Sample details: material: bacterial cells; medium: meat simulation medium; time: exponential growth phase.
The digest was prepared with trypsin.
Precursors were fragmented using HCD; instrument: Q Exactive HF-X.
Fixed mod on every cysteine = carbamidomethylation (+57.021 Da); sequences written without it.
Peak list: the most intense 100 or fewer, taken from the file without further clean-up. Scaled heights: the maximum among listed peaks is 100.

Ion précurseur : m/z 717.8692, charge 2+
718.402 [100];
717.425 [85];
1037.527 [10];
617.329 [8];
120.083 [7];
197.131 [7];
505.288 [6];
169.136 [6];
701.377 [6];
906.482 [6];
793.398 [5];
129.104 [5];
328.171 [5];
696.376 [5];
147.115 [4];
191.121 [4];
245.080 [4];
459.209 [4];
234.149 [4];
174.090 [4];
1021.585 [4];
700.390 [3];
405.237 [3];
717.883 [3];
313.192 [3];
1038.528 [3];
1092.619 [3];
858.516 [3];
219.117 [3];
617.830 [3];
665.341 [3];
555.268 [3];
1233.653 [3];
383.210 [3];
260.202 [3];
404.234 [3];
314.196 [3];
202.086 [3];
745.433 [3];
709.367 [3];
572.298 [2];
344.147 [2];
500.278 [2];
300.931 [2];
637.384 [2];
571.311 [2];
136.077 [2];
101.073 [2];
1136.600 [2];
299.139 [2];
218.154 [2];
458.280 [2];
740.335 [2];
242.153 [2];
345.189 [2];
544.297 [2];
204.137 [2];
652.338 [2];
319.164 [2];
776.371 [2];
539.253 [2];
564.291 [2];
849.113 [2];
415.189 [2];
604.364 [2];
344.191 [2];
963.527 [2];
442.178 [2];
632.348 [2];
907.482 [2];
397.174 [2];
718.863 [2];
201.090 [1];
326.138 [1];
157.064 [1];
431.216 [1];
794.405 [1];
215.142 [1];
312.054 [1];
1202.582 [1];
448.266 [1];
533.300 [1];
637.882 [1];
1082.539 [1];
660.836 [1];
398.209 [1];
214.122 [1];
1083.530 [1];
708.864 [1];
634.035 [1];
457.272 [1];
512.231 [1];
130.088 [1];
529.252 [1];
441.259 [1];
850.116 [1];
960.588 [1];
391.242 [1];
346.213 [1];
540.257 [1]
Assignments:
mz,ion
1037.527,y10
617.329,y12^2
906.482,y9
793.398,y8
129.104,y1-H2O
328.171,internal PVM
147.115,y1
174.090,a2
1038.528,y10 M+1
617.830,y12^2 M+1
665.341,y7
1233.653,y12
202.086,b2
101.073,imm(Q)
1136.600,y11
299.139,b3
218.154,y2
652.338,y13-NH3^2
776.371,y8-NH3
564.291,y6
907.482,y9 M+1
794.405,y8 M+1
398.209,b4
708.864,p-H2O^2
130.088,y1-NH3
529.252,b5
441.259,internal PVMI
346.213,y4
First choice: NSPVMIQTSMGAAK (0.99)
Mods: none
Chemical formula: C59H103N17O20S2
Precursor mass error: +16.1 ppm